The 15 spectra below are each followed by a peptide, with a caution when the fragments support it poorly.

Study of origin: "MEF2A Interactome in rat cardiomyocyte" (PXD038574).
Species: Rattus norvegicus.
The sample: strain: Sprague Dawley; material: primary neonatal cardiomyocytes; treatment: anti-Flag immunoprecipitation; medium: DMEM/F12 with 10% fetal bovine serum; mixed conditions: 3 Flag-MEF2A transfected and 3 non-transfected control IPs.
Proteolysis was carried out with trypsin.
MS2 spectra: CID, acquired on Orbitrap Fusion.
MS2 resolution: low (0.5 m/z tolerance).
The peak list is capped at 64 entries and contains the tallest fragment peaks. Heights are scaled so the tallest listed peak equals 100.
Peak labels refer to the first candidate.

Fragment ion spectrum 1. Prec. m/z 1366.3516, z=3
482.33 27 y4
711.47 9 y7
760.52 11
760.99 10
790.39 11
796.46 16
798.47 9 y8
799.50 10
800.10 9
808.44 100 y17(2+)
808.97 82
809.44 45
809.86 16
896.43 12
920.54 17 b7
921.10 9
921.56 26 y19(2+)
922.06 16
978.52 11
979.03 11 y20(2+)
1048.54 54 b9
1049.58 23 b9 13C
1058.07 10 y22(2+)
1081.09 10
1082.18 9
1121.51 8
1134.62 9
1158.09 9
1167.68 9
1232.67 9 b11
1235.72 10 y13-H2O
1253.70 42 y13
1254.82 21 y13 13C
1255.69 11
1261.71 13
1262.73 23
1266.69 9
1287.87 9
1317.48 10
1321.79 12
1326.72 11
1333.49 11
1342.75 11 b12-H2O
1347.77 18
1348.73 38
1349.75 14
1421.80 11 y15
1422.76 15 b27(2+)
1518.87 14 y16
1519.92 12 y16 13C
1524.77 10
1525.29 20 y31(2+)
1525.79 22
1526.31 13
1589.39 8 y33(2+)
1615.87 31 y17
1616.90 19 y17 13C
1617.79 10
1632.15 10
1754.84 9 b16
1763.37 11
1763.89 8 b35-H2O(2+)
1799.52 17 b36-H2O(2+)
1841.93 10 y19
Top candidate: [+304.2054]-AETGAGEGAPSQPPTVEVASDPQ[+0.9840]PPPAPEASASASAPPLR
Chance of being right: 70%
Other possibilities: [+304.2054]-AETGAGEGAPSQPPTVEVASDPQPPPAPEASASASAPPLR via the M+1 peak (prob. 10%); none of these (prob. 20%)

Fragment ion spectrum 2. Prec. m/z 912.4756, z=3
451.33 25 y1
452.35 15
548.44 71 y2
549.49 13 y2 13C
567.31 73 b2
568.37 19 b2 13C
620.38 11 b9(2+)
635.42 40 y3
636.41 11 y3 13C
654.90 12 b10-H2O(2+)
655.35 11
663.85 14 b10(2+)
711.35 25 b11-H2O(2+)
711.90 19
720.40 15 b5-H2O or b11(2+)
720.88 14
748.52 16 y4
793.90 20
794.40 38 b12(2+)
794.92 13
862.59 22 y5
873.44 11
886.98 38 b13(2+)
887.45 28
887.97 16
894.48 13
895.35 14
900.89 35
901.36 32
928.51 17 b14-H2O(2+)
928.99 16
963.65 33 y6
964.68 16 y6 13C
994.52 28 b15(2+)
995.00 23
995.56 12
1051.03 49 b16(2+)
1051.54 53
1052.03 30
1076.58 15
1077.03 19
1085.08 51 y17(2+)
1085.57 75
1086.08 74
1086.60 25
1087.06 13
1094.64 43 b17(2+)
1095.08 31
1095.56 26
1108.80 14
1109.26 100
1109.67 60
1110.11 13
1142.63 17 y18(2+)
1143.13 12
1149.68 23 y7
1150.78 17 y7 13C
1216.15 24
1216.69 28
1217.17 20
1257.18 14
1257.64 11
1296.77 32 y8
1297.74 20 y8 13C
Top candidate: [+304.2054]-FN[+0.9840]GGGHINHSIFWTNLSPK[+304.2054]
Chance of being right: 95%

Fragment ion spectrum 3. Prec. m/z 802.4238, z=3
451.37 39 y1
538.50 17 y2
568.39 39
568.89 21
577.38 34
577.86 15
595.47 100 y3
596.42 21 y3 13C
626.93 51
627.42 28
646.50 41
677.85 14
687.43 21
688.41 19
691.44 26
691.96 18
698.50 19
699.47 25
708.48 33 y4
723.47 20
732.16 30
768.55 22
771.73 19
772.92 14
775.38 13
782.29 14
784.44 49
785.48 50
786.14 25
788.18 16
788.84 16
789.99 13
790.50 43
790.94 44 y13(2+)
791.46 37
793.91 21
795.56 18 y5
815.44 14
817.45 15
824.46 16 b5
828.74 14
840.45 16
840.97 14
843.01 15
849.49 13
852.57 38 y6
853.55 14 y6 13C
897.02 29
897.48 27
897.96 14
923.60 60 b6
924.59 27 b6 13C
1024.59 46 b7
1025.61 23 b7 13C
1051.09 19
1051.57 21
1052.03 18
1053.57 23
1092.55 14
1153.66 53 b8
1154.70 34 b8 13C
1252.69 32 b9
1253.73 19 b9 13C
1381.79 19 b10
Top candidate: [+304.2054]-GADYLVTEVENGGSLGSK[+304.2054] via the M+1 peak
Chance of being right: 45%
Other possibilities: [+304.2054]-GADYLVTEVEN[+0.9840]GGSLGSK[+304.2054] (prob. 10%); none of these (prob. 45%)

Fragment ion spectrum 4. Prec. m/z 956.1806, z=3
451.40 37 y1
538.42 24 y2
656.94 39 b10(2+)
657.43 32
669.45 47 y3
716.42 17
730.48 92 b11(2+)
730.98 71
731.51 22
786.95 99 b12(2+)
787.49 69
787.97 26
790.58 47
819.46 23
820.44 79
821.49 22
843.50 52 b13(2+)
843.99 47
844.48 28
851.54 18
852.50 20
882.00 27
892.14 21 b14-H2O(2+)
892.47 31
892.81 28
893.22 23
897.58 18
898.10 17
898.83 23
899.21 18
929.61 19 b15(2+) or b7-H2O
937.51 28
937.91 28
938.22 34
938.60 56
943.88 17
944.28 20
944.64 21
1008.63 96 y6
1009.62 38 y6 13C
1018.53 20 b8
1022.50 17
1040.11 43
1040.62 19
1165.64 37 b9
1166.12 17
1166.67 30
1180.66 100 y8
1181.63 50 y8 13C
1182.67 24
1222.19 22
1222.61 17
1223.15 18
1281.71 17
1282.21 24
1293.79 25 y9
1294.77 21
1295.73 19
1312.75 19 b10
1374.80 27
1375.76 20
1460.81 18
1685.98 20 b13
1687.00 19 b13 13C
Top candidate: [+304.2054]-AVANETGAFFFLIN[+0.9840]GPEIMSK[+304.2054] via the M+1 peak
Chance of being right: 85%
Other possibilities: none of these (prob. 15%)

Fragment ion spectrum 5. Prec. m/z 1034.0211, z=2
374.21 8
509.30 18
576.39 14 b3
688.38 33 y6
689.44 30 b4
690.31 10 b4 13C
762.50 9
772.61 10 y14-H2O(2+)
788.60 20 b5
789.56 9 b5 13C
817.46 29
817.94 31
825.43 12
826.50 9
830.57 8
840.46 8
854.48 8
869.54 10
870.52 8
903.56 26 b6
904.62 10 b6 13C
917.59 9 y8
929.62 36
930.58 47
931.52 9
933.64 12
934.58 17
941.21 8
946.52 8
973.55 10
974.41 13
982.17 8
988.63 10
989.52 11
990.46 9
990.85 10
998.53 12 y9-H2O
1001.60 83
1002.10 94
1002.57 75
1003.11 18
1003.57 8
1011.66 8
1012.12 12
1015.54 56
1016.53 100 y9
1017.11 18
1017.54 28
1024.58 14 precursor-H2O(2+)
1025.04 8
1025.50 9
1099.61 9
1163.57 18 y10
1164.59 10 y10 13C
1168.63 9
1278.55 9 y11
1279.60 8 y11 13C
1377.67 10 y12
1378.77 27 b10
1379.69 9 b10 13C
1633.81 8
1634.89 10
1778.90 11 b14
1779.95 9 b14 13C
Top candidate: [+304.2054]-EAALVDM[+15.9949]VNDGVEDLR via the M+1 peak
Chance of being right: 80%
Other possibilities: [+304.2054]-EAALVDM[+15.9949]VN[+0.9840]DGVEDLR (prob. 5%)

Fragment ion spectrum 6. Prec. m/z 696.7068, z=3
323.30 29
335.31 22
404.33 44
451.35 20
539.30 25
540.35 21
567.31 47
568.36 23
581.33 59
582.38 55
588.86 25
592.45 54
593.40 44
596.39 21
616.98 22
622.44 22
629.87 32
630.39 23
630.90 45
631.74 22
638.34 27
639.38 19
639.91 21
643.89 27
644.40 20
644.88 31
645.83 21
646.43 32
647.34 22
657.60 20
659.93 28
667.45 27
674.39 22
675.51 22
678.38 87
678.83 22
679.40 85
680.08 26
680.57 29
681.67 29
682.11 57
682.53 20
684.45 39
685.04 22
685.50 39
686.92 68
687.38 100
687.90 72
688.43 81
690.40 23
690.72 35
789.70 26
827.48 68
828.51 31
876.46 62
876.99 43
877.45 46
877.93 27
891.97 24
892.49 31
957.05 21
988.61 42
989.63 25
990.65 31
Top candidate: unknown

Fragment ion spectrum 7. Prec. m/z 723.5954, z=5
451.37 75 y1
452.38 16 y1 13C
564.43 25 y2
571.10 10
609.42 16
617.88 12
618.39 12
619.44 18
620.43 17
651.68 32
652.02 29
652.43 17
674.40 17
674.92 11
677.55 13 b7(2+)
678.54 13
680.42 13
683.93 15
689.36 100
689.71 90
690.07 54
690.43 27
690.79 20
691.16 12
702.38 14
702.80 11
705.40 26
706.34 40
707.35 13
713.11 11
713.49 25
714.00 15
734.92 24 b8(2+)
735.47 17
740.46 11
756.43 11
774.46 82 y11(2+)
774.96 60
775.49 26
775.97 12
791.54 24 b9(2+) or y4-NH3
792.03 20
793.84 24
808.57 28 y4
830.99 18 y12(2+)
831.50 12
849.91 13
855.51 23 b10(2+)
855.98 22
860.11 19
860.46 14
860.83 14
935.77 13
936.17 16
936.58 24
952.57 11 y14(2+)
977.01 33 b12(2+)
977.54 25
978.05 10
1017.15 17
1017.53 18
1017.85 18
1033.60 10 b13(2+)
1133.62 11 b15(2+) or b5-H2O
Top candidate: [+304.2054]-K[+304.2054]LDGETTDLQDQIAELQAQVDELK[+304.2054] via the M+1 peak
Chance of being right: 80%
Other possibilities: none of these (prob. 20%)

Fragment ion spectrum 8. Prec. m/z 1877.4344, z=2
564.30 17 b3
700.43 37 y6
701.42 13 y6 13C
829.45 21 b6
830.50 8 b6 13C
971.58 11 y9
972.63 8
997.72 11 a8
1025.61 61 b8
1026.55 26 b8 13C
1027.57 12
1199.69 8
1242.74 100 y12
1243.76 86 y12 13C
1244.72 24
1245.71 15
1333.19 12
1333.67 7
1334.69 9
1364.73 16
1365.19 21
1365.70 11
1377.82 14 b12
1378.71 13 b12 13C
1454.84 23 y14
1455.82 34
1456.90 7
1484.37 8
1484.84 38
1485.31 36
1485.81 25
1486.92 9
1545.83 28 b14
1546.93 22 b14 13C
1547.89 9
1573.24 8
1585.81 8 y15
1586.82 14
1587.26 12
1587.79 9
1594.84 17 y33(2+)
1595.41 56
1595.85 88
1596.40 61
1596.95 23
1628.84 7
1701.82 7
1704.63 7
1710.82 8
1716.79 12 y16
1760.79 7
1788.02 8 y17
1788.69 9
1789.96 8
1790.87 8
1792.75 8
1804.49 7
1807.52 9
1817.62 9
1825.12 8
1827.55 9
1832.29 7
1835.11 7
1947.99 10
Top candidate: [+304.2054]-GAMPPAPVPPGTPAPPGPAAMMPDGTLGLTPPTTER via the M+2 peak
Chance of being right: 90%

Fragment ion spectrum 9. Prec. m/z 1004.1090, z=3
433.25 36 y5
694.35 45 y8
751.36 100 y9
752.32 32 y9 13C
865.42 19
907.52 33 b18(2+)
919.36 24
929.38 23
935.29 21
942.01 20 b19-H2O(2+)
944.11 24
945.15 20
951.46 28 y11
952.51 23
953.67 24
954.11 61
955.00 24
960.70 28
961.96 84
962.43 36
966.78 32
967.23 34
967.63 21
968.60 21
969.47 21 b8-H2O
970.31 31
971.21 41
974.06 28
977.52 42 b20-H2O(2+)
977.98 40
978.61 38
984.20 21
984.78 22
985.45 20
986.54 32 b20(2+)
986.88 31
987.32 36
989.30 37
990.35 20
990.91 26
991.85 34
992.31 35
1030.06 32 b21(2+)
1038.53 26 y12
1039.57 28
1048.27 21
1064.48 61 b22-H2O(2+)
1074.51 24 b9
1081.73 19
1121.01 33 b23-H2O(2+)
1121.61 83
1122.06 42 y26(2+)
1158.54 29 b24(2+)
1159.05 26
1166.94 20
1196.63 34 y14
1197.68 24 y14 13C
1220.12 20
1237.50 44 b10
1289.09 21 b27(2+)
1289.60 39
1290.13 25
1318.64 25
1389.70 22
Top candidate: [+304.2054]-GGGGSFGYSYGGGSGGGFSASSLGGGFGGGSR via the M+1 peak
Chance of being right: 35%
Other possibilities: none of these (prob. 65%)

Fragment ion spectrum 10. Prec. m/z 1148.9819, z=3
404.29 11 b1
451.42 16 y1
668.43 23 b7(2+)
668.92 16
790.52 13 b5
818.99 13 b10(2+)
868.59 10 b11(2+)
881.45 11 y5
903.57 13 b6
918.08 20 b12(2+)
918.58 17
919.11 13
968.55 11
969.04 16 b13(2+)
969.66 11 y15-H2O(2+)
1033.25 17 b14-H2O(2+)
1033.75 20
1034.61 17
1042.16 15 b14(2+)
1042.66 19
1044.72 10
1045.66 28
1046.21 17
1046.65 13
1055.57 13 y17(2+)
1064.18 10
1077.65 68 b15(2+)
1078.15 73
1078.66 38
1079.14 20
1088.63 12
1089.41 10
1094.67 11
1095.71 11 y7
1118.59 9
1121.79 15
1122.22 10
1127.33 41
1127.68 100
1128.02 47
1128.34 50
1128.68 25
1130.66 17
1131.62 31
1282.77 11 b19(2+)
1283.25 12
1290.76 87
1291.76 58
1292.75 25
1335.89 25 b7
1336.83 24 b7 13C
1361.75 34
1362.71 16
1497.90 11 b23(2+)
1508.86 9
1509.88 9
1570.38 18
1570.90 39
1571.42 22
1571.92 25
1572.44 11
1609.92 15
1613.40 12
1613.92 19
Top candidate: [+304.2054]-VETGVLK[+304.2054]PGM[+15.9949]VVTFAPVN[+0.9840]VTTEVK[+304.2054]
Chance of being right: 50%
Other possibilities: none of these (prob. 50%)

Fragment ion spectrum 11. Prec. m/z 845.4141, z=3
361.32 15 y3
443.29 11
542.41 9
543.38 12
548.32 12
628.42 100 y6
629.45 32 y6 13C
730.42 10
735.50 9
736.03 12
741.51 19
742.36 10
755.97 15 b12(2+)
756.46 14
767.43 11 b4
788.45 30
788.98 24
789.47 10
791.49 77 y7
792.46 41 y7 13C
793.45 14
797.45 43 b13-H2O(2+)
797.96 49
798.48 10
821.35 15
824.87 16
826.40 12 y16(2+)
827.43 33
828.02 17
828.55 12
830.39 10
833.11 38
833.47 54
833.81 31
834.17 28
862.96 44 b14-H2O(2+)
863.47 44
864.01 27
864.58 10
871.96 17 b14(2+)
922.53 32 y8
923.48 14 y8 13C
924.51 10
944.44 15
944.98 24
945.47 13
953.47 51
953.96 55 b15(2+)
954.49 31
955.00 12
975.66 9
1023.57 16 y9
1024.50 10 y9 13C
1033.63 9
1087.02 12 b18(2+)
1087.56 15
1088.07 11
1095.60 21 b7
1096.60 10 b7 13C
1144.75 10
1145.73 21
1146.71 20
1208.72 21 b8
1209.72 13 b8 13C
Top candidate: [+304.2054]-DLYAN[+0.9840]NVLSGGTTMYPGIADR via the M+1 peak
Chance of being right: 55%
Other possibilities: [+304.2054]-DLYANN[+0.9840]VLSGGTTMYPGIADR via the M+1 peak (prob. 25%); none of these (prob. 20%)

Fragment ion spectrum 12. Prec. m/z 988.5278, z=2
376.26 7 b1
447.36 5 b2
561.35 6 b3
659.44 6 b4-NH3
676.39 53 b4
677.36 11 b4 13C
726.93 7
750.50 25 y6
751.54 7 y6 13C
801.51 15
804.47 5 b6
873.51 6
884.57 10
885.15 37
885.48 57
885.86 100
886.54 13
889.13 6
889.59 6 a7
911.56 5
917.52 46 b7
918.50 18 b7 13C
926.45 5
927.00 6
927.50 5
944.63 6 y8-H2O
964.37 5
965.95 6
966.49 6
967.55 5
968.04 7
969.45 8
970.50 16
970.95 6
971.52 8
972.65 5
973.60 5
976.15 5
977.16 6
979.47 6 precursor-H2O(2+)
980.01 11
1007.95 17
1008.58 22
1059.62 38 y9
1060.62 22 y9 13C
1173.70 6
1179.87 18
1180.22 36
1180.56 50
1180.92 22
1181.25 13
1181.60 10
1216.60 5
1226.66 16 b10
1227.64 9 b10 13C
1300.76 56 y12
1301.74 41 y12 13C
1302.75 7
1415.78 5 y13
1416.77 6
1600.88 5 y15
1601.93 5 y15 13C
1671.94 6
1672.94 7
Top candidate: [+304.2054]-AANN[+0.9840]GALPPDLSYIVR
Chance of being right: 75%
Other possibilities: none of these (prob. 25%)

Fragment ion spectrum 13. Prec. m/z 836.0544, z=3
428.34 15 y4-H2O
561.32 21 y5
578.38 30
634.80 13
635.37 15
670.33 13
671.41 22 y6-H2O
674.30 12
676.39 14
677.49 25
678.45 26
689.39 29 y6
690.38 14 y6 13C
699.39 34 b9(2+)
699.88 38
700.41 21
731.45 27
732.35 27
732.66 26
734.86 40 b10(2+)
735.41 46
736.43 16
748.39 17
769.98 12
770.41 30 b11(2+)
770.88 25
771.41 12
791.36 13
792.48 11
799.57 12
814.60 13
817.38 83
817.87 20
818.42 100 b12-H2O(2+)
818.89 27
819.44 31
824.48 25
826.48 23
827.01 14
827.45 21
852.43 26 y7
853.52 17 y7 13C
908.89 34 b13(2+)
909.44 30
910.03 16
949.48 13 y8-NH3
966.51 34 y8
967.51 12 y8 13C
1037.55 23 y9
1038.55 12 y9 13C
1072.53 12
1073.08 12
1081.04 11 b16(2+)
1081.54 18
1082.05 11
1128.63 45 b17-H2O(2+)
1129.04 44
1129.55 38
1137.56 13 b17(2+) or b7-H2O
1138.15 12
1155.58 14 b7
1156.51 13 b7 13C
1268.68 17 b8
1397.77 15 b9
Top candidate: [+304.2054]-EMEENFALEAANYQDTIGR via the M+1 peak
Chance of being right: 55%
Other possibilities: [+304.2054]-EMEENFALEAAN[+0.9840]YQDTIGR (prob. 20%); [+304.2054]-EMEENFALEAANYQ[+0.9840]DTIGR (prob. 10%); none of these (prob. 15%)

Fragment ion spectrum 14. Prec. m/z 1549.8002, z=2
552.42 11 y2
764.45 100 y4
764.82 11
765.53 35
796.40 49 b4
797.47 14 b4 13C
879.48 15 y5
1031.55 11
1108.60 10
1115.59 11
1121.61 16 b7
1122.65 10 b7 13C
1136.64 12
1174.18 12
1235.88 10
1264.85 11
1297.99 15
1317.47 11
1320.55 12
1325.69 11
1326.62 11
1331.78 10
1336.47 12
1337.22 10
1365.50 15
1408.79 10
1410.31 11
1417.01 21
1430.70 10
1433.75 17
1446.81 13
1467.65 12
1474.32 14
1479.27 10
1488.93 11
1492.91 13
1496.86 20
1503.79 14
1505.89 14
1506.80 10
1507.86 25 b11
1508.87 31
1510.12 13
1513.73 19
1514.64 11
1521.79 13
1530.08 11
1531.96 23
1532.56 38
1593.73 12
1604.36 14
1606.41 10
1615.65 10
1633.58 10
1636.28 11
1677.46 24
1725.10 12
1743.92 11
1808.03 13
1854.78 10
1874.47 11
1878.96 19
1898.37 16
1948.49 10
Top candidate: [+304.2054]-DNYVPEVSALDQEIIEVDPDTK[+304.2054] via the M+1 peak
Chance of being right: 45%
Other possibilities: [+304.2054]-DN[+0.9840]YVPEVSALDQEIIEVDPDTK[+304.2054] (prob. 15%); [+304.2054]-DNYVPEVSALDQ[+0.9840]EIIEVDPDTK[+304.2054] (prob. 15%); none of these (prob. 25%)

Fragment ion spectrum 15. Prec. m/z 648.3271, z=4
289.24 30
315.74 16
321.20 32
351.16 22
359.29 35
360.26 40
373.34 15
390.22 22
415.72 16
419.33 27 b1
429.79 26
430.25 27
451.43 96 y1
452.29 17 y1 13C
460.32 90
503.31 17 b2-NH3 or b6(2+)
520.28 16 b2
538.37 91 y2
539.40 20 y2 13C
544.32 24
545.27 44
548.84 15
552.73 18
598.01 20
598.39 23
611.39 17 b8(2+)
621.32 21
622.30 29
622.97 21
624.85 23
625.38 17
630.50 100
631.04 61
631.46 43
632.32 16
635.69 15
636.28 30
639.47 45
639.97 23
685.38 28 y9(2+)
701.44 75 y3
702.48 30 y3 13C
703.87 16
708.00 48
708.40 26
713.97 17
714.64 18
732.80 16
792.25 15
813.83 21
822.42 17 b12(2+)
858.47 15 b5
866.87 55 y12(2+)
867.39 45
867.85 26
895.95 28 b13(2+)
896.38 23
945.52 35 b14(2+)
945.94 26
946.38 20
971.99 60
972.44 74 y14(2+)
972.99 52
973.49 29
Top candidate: [+304.2054]-NTQPIM[+15.9949]N[+0.9840]TN[+0.9840]GSYFVYSK[+304.2054]
Chance of being right: 90%